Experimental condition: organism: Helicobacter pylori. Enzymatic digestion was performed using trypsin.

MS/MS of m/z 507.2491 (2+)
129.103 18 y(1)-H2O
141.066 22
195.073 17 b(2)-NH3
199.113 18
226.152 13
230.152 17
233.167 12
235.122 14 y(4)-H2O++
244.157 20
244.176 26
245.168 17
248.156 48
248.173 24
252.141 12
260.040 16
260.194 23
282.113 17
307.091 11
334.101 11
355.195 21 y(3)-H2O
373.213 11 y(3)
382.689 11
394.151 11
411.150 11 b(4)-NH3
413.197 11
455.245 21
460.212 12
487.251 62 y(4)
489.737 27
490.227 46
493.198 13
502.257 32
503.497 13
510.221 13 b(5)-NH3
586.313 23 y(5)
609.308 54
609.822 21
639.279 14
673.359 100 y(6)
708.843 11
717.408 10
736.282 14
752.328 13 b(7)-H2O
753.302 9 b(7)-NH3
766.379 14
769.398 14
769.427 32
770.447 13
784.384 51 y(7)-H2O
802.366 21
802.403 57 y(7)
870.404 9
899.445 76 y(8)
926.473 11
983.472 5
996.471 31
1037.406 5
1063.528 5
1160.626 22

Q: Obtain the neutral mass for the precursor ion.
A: 1012.484 Da, calculated as (m/z − 1.00728) × 2.

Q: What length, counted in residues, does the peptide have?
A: 9 residues in total.

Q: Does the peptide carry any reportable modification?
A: Nope.

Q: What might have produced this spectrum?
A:
1) NPESVNEPK - very high, 99%

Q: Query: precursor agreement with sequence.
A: The expected m/z is 507.2485, making the error +1.1 ppm.